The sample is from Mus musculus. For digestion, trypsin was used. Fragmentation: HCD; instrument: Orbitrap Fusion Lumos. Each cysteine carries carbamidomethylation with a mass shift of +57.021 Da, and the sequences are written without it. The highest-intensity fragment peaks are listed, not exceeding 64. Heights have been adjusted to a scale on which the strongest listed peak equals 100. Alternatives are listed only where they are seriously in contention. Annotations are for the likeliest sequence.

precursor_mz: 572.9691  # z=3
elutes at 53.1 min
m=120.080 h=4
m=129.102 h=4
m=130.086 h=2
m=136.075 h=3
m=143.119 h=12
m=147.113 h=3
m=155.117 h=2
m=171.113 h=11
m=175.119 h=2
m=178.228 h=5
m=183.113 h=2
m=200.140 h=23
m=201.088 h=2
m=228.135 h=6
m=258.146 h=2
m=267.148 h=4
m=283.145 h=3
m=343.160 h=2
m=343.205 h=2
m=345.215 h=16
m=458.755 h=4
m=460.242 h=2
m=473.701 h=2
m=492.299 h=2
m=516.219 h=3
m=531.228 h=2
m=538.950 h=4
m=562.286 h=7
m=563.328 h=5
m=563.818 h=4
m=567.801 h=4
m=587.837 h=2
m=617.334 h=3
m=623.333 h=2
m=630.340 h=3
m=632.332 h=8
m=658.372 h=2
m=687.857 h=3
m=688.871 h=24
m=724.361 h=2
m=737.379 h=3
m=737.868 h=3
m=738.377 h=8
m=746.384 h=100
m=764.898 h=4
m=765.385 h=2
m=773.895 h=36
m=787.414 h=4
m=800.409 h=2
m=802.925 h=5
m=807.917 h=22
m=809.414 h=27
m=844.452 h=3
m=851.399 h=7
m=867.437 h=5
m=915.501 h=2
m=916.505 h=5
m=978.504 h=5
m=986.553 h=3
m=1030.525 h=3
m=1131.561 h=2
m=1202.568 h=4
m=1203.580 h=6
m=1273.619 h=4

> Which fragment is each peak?
m/z 129.102: y1-H2O
m/z 130.086: y1-NH3
m/z 143.119: a2
m/z 147.113: y1
m/z 171.113: b2
m/z 345.215: y3
m/z 460.242: y4
m/z 630.340: y11^2
m/z 658.372: y6
m/z 687.857: y12^2
m/z 738.377: y13^2
m/z 764.898: y14-H2O^2
m/z 765.385: y14-NH3^2
m/z 773.895: y14^2
m/z 787.414: y7
m/z 800.409: y15-H2O^2
m/z 809.414: y15^2
m/z 986.553: y9

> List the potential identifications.
  VAATDCIAKEVVDPTK | firm, 99%

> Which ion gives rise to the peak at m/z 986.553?
m/z 986.553 is assigned as y9, that is, the last 9 residues (AKEVVDPTK), charge 1+.